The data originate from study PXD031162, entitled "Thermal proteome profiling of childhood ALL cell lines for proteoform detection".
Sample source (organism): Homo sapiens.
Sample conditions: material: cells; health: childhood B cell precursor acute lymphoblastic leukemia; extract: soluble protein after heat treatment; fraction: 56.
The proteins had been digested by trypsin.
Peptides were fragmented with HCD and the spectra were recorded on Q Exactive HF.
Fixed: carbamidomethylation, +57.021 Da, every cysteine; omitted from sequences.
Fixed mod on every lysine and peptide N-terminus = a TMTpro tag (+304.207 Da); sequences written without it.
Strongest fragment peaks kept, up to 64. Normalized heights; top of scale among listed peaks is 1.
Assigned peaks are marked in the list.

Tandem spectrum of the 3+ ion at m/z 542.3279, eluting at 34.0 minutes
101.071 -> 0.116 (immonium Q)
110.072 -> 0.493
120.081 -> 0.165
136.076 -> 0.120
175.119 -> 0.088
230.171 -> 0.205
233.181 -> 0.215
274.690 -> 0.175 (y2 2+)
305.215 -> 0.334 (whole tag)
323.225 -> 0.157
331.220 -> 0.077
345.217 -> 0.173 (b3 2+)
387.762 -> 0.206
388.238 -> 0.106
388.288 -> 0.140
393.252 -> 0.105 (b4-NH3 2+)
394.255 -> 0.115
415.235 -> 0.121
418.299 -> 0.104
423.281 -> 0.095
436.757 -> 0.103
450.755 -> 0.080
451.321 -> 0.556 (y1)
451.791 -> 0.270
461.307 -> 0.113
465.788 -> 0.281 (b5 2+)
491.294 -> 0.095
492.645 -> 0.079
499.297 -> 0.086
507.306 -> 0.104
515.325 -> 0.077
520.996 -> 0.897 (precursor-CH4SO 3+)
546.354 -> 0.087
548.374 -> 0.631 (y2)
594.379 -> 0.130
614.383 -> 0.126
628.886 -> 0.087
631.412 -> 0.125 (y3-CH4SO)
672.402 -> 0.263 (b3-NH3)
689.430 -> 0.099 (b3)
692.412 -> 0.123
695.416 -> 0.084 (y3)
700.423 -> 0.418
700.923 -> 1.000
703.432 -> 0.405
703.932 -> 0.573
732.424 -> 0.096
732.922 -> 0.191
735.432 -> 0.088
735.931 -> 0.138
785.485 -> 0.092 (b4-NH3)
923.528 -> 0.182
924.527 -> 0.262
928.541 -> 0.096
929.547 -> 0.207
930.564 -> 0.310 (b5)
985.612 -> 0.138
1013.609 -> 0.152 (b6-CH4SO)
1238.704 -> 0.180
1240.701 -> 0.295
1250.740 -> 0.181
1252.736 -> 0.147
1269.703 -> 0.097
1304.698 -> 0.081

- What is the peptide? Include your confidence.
  RVEIQM[Oxidation]PK (high)

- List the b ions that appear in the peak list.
  b3 and b5.

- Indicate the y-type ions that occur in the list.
  y1, y2 and y3.

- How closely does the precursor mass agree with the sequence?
  The mass error is -0.5 ppm, as the calculated m/z is 542.3282.